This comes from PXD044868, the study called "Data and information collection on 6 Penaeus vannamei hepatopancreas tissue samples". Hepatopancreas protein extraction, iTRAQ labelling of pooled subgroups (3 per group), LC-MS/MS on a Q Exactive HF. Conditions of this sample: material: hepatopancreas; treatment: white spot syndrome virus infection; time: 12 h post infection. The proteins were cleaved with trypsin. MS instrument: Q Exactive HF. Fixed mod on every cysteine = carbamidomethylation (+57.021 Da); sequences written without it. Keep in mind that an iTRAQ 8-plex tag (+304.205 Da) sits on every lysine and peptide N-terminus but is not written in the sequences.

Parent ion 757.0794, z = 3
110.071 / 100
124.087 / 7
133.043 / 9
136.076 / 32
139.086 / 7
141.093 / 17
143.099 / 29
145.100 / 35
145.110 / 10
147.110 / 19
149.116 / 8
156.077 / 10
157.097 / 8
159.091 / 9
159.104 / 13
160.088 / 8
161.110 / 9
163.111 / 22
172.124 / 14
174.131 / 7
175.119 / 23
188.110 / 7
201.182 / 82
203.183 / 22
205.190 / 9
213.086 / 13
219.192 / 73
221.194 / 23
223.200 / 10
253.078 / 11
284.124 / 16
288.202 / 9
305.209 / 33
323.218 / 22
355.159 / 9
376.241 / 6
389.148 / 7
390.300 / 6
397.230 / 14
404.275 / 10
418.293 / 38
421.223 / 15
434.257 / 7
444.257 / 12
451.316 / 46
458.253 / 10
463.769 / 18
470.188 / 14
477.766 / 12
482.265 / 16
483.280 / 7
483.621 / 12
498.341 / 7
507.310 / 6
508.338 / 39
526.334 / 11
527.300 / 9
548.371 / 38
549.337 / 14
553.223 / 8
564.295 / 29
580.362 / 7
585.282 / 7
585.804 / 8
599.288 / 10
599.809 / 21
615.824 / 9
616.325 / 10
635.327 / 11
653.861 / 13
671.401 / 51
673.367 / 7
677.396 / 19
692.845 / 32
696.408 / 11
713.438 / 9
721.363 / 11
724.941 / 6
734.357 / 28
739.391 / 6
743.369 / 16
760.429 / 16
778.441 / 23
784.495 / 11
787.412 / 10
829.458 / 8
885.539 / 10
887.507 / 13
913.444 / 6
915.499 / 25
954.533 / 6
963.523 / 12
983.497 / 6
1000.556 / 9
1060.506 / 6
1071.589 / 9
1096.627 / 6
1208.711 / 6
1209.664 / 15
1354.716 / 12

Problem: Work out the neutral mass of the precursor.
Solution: It comes to 2268.216 Da, via (m/z − 1.00728) × 3.

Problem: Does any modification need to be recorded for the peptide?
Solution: No, none.

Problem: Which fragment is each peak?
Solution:
451.316 → y1 +K
508.338 → y2 +G
671.401 → y3 +Y
784.495 → y4 +I
885.539 → y5 +T
1000.556 → y6 +D
1071.589 → y7 +A
1354.716 → y10 +PDA
418.293 → b1 +L
549.337 → b2 +M
677.396 → b3 +Q
778.441 → b4 +T
915.499 → b5 +H
458.253 → b5++
564.295 → b7++ +PD
599.809 → b8++ +A
635.327 → b9++ +A
692.845 → b10++ +D
743.369 → b11++ +T
527.300 → y7-H2O++
760.429 → b4-H2O
734.357 → b11-H2O++
390.300 → a1
887.507 → a5
284.124 → internal PDA
355.159 → internal PDAA
470.188 → internal PDAAD
110.071 → Imm-H
136.076 → Imm-Y

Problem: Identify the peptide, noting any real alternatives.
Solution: LMQTHPDAADTIYGK
Posterior probability: 0.99
Lower-ranked matches: none close